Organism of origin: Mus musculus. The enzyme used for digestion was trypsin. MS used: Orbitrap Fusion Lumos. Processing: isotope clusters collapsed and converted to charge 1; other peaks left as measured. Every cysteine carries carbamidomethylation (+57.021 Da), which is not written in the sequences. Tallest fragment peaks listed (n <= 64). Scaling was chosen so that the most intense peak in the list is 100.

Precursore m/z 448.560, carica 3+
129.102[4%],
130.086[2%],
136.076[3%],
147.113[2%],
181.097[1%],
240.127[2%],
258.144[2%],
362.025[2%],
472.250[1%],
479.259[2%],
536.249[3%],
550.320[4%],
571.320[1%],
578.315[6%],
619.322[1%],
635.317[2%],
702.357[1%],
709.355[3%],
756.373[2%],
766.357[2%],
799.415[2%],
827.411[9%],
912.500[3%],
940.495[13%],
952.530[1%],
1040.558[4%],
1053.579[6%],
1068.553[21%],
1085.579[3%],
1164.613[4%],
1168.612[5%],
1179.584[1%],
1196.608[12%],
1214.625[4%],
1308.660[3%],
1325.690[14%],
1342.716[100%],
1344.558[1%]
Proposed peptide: RHQGVMVGM[+15.9949]GQK
Posterior probability: 90%
Competing matches: none in contention
PTMs: oxidation on M9; Molecular formula: C54H94N20O16S2; Theoretical neutral mass: 1342.6598 Da; Matched intensity: 14%; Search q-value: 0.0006; Termini: one end was not made by the enzyme; Stretches of unproven order: R1-G4, G8-Q11
Annotation:
129.102 y1-H2O
130.086 y1-NH3
147.113 y1
240.127 b4²⁺
258.144 y2-NH3
472.250 y5-CH4SO
536.249 y5
550.320 a5
571.320 y6-CH4SO
578.315 b5
635.317 y6
702.357 y7-CH4SO
709.355 b6
766.357 y7